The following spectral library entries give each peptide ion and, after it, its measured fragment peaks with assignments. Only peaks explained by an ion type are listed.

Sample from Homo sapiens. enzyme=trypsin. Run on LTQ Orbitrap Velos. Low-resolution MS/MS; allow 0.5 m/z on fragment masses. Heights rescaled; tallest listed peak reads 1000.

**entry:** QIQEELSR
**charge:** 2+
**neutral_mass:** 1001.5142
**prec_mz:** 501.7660
m/z (Th), RA, label
224.99, 64, b2-NH3
242.00, 289, b2
244.05, 35, y2-H2O
262.01, 130, y2
370.12, 66, b3
381.13, 33, y6 2+
481.15, 17, b4-H2O
482.14, 28, b4-NH3
493.07, 393, p-H2O 2+
633.25, 155, y5
634.18, 20, y5 iso1
724.19, 32, b6-NH3
741.29, 96, b6
743.26, 22, y6-H2O
744.29, 36, y6-NH3
761.30, 1000, y6
762.21, 153, y6 iso1
828.33, 18, b7
Estimated probability: 0.90